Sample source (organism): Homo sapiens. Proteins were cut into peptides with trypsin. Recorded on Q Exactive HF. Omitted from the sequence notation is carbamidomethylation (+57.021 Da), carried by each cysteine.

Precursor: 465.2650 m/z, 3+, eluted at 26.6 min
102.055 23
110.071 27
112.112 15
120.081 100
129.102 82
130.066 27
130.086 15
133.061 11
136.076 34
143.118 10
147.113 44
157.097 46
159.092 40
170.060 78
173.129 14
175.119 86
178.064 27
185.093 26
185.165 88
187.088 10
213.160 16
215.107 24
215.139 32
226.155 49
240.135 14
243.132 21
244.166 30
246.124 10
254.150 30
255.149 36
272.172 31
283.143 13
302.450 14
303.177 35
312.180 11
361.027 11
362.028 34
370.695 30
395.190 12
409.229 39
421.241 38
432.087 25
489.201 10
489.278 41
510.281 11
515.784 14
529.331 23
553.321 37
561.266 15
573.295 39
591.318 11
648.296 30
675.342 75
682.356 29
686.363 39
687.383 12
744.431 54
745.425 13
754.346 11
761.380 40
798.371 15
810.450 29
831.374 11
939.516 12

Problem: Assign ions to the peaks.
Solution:
| m/z | ion |
|---|---|
| 185.165 | a2 |
| 175.119 | y1 |
| 421.241 | b7 2+ |
| 553.321 | y5 |
| 682.356 | y6 |
| 810.450 | y7 |
| 110.071 | imm H |
| 102.055 | imm E |
| 213.160 | b2 |
| 939.516 | y8 |
| 591.318 | y10 2+ |
| 312.180 | y2 |

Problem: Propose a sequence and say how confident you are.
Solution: VLQ[+0.9840]IEKEGAIHR
Est. probability: 95%

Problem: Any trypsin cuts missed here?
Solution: 1 altogether: after K6.